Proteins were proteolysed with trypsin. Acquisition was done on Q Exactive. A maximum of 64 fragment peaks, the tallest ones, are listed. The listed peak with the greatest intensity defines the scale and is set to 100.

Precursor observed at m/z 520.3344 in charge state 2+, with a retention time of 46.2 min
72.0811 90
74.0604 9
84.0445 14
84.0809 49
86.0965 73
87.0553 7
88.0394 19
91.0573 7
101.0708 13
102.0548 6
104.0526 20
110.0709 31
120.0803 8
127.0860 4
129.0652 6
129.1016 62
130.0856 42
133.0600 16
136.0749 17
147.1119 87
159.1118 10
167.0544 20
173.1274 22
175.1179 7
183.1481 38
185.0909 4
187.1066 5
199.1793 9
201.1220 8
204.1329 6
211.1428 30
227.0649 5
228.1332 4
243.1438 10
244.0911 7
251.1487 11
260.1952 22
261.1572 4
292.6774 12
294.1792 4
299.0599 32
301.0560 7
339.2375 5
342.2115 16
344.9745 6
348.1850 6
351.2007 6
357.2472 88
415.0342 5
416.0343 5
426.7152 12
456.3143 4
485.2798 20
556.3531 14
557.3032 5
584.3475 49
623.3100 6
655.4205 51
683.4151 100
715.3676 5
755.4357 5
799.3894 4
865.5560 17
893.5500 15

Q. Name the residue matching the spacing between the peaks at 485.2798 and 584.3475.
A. The spacing of 99.0677 matches valine (V), whose residue mass is 99.0684.

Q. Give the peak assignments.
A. 72.0811 imm(V) | 84.0445 imm(Q-17) | 84.0809 imm(K-17) | 86.0965 imm(L/I) | 101.0708 imm(Q) | 129.1016 y1-18 | 130.0856 y1-17 | 147.1119 y1 | 173.1274 int(SL-28) | 183.1481 int(PL-28) | 201.1220 int(SL) | 211.1428 int(PL) | 228.1332 int(QV) | 243.1438 b4^2 | 260.1952 y2 | 292.6774 b5^2 | 339.2375 y3-18 | 342.2115 b6^2 | 357.2472 y3 | 456.3143 y4 | 485.2798 b4 | 556.3531 a5 | 584.3475 b5 | 655.4205 a6 | 683.4151 b6 | 865.5560 a8 | 893.5500 b8

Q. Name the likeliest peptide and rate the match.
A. RSLQVVPLK
Posterior probability: 99%
Also possible: n/a

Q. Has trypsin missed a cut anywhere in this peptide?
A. 1 in total, after R1.

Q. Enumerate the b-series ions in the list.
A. b4, b5, b6 and b8.

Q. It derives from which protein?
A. Periplakin (PPL, A0A671V0I1), residues 380 to 388.